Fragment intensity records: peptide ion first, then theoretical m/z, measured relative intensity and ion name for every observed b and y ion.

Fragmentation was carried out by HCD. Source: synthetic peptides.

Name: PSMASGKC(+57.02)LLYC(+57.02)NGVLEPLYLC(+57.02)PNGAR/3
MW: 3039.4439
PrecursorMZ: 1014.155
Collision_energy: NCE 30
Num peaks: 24
175.119 6 y1
185.092 7 b2
303.178 2 y3
316.133 7 b3
387.170 8 b4
474.202 4 b5
514.273 22 y5
580.798 16 y10^2+
659.318 7 b7
674.304 21 y6
684.809 4 b12^2+
770.341 14 b14^2+
787.388 20 y7
819.349 4 b8
819.875 4 b15^2+
876.418 2 b16^2+
932.433 10 b9
950.451 24 y8
1045.517 17 b10
1063.535 5 y9
1160.588 100 y10
1208.580 9 b11
1289.631 26 y11
1402.715 28 y12

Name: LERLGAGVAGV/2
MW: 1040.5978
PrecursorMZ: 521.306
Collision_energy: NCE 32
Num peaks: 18
118.086 48 y1
175.108 94 y2
243.134 2 b2
246.145 28 y3
349.203 5 b7^2+
398.737 8 b8^2+
399.235 13 b3
400.243 2 y9^2+
434.256 2 b9^2+
462.767 2 b10^2+
569.341 4 b5
640.378 11 b6
697.399 76 b7
796.468 100 b8
799.478 8 y9
867.505 66 b9
924.526 41 b10
928.521 4 y10

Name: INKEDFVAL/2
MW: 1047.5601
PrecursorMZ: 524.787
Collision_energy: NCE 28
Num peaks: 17
132.102 83 y1
203.139 100 y2
228.134 8 b2
243.140 3 b4^2+
302.207 2 y3
356.229 4 b3
374.187 5 b6^2+
423.721 5 b7^2+
459.240 4 b8^2+
468.245 3 y8^2+
485.272 5 b4
600.299 11 b5
747.367 46 b6
821.440 12 y7
846.436 50 b7
917.473 33 b8
935.483 17 y8

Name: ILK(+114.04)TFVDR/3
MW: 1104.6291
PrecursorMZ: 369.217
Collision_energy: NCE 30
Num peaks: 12
175.119 71 y1
195.111 2 y3^2+
227.175 17 b2
290.146 43 y2
389.214 90 y3
440.238 6 y6^2+
469.313 4 b3
496.780 4 y7^2+
536.283 69 y4
570.361 2 b4
637.330 100 y5
879.468 6 y6

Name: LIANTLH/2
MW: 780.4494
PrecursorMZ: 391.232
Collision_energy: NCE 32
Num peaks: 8
156.077 100 y1
227.175 9 b2
269.161 21 y2
370.208 9 y3
484.251 8 y4
513.303 1 b5
555.289 40 y5
668.373 6 y6

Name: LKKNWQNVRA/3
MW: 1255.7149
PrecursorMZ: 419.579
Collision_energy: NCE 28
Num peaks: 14
242.186 4 b2
246.156 5 y2
335.705 4 b5^2+
345.224 11 y3
387.206 2 y6^2+
399.735 2 b6^2+
459.267 45 y4
484.324 2 b4
508.275 77 y8^2+
572.323 100 y9^2+
587.326 14 y5
773.405 7 y6
887.448 13 y7
1015.543 1 y8

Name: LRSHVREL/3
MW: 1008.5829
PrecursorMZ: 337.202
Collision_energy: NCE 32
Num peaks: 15
132.102 9 y1
247.645 20 b4^2+
270.192 19 b2
297.180 4 b5^2+
327.190 6 y5^2+
357.224 18 b3
375.230 13 b6^2+
417.246 65 y3
439.751 4 b7^2+
448.757 41 y7^2+
494.283 61 b4
516.314 100 y4
593.352 7 b5
653.373 7 y5
740.405 7 y6

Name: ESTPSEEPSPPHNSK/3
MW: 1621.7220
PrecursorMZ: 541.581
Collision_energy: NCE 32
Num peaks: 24
147.113 4 y1
217.082 18 b2
234.145 5 y2
291.653 2 y5^2+
318.130 2 b3
340.180 73 y6^2+
348.188 12 y3
383.696 2 y7^2+
415.182 9 b4
432.222 35 y8^2+
485.247 12 y4
561.265 1 y10^2+
582.299 50 y5
604.781 12 y11^2+
631.257 1 b6
653.307 48 y12^2+
679.352 100 y6
703.831 6 y13^2+
760.300 2 b7
766.384 14 y7
863.437 61 y8
992.480 6 y9
1121.522 4 y10
1208.554 8 y11

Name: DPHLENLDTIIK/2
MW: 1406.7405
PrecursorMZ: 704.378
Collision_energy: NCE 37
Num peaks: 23
147.113 100 y1
213.087 4 b2
260.197 88 y2
350.146 50 b3
373.281 13 y3
410.203 7 b7^2+
463.230 10 b4
474.329 38 y4
518.241 3 b9^2+
589.356 17 y5
592.273 10 b5
598.338 56 y10^2+
646.864 16 y11^2+
702.440 8 y6
706.315 11 b6
816.483 17 y7
819.400 38 b7
934.427 11 b8
945.525 46 y8
1035.474 14 b9
1058.609 55 y9
1148.558 4 b10
1195.668 8 y10

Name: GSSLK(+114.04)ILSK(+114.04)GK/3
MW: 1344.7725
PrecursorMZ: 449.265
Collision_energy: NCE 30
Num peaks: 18
145.061 8 b2
147.113 2 y1
204.134 12 y2
232.093 2 b3
267.156 2 y4^2+
294.161 2 b5^2+
323.698 3 y5^2+
345.177 4 b4
446.272 19 y3
501.309 10 y7^2+
533.304 100 y4
557.851 3 y8^2+
587.315 25 b5
601.367 3 y9^2+
646.388 47 y5
700.399 24 b6
759.472 17 y6
1001.610 2 y7

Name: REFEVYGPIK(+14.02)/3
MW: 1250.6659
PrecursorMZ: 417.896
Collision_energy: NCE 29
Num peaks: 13
161.128 15 y1
186.136 5 y3^2+
214.647 2 y4^2+
274.213 5 y2
286.151 7 b2
296.179 4 y5^2+
371.265 20 y3
428.287 67 y4
433.219 22 b3
562.262 100 b4
591.350 65 y5
661.330 36 b5
690.419 8 y6

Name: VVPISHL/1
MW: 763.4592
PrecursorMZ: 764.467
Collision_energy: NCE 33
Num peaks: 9
199.144 6 b2
269.161 41 y2
296.197 5 b3
356.193 53 y3
409.281 1 b4
469.277 4 y4
566.330 100 y5
633.372 5 b6
665.398 5 y6

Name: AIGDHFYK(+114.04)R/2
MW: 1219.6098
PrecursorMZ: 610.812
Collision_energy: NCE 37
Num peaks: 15
175.119 30 y1
185.128 15 b2
242.150 2 b3
417.257 14 y2
432.727 39 y5^2+
490.241 13 y6^2+
494.236 10 b5
518.752 26 y7^2+
575.294 10 y8^2+
580.320 64 y3
641.304 6 b6
727.389 100 y4
864.448 62 y5
979.474 10 y6
1036.496 67 y7